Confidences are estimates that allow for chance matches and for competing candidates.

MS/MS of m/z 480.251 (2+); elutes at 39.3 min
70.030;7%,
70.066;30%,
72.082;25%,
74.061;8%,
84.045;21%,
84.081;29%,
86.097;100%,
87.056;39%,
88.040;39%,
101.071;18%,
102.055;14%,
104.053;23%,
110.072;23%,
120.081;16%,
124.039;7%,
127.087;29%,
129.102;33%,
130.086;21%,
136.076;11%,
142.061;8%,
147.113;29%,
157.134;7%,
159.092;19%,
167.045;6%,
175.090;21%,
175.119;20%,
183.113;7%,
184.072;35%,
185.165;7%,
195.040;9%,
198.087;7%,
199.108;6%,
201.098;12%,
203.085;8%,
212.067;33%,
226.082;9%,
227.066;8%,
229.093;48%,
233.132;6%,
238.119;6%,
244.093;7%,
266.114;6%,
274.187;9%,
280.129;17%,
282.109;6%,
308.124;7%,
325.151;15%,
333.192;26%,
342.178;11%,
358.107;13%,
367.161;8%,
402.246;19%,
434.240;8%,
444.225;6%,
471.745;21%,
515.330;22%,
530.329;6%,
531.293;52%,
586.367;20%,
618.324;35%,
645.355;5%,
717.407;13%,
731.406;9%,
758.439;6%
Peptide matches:
1. NNLSPTWK: 0.99
Monoisotopic mass: 958.4872 Da | Matched intensity: 49% | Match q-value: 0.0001 | Source protein: Cpne1 protein (CPNE1, E6ZGF6) | Stretches of unproven order: none
Assigned peaks:
70.030;7% (?),
70.066;30% (P immonium),
72.082;25% (?),
74.061;8% (T immonium),
84.045;21% (?),
84.081;29% (K-NH3 immonium),
86.097;100% (L/I immonium),
87.056;39% (a(1)),
88.040;39% (?),
101.071;18% (?),
102.055;14% (?),
104.053;23% (?),
110.072;23% (?),
120.081;16% (?),
124.039;7% (?),
127.087;29% (?),
129.102;33% (y(1)-H2O),
130.086;21% (y(1)-NH3),
136.076;11% (?),
142.061;8% (?),
147.113;29% (y(1)),
157.134;7% (?),
159.092;19% (W immonium),
167.045;6% (?),
175.090;21% (?),
175.119;20% (?),
183.113;7% (?),
184.072;35% (?),
185.165;7% (?),
195.040;9% (?),
198.087;7% (?),
199.108;6% (internal PT),
201.098;12% (a(2)),
203.085;8% (?),
212.067;33% (b(2)-NH3),
226.082;9% (?),
227.066;8% (?),
229.093;48% (b(2)),
233.132;6% (?),
238.119;6% (?),
244.093;7% (?),
266.114;6% (?),
274.187;9% (?),
280.129;17% (?),
282.109;6% (?),
308.124;7% (?),
325.151;15% (b(3)-NH3),
333.192;26% (y(2)),
342.178;11% (b(3)),
358.107;13% (?),
367.161;8% (?),
402.246;19% (?),
434.240;8% (y(3)),
444.225;6% (?),
471.745;21% (?),
515.330;22% (?),
530.329;6% (?),
531.293;52% (y(4)),
586.367;20% (?),
618.324;35% (y(5)),
645.355;5% (?),
717.407;13% (?),
731.406;9% (y(6)),
758.439;6% (?)

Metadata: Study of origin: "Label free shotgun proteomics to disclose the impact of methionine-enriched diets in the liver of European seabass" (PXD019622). Species: Dicentrarchus labrax. Conditions of this sample: material: liver; time: 85 days of feeding. Proteolytic enzyme: trypsin. Acquisition was done on Q Exactive.